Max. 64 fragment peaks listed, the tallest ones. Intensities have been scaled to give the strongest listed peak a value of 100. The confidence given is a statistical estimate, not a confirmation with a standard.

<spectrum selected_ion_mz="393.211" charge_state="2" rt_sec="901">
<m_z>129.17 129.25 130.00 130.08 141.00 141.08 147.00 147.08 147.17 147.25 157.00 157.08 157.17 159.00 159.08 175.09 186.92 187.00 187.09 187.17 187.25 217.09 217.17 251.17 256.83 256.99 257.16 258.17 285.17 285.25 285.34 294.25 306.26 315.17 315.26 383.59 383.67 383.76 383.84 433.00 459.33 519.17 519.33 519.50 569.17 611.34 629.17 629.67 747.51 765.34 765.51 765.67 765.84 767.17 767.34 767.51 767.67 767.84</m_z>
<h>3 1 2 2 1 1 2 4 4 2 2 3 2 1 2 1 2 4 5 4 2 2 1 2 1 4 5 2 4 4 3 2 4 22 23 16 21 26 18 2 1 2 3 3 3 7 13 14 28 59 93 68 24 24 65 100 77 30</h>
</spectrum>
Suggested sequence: not identified
Precursor neutral mass: 784.407 Da

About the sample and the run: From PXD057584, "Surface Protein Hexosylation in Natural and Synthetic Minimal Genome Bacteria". Organisms in this study: Mycoplasmoides genitalium G37 and Mycoplasma mycoides subsp. capri str. GM12. Experimental condition: strain: JCVI-Syn3A; material: membrane-enriched cell fraction; genotype: synthetic minimal genome; medium: SP4 medium with 3 mg/mL maltose; time: stationary phase; extract: trypsin/Lys-C digest, C18 cleanup. Proteins were proteolysed with trypsin. Analysis was carried out on LTQ Orbitrap Velos Pro. Fragment masses are of low resolution, good to about 0.5 m/z.